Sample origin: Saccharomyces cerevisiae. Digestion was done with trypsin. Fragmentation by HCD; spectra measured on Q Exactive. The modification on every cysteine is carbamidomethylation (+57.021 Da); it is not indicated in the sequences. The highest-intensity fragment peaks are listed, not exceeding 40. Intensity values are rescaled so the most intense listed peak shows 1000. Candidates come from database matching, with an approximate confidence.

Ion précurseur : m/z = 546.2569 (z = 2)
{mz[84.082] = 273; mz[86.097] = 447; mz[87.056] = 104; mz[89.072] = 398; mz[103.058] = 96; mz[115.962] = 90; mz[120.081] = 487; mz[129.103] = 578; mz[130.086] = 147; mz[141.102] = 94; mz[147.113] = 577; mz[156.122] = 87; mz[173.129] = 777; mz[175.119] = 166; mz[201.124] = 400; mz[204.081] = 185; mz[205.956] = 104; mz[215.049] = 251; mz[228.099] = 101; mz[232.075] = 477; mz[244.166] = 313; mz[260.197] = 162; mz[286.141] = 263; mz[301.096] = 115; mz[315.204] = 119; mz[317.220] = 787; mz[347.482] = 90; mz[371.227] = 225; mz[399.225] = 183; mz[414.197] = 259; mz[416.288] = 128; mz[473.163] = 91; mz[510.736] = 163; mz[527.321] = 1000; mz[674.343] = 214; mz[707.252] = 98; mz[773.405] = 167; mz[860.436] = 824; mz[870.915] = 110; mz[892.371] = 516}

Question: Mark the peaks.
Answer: 147.11 (y1), 244.17 (y2), 315.20 (y3), 674.34 (y6), 773.41 (y7), 860.44 (y8), 510.74 (y9++), 232.08 (b2), 129.10 (y1-H2O), 130.09 (y1-NH3), 399.23 (y4-NH3), 301.10 (b3-H2O), 204.08 (a2), 84.08 (imm(K-NH3))

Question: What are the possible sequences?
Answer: ACSVEETAPK (prob. 99%)

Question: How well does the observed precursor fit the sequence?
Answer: Error in ppm: +2.5 (calculated m/z 546.2555).

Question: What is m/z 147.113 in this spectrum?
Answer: m/z 147.113 is due to y1, that is, the last residue (K), charge 1+.

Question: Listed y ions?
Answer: y1, y2, y3, y6, y7, y8 and y9.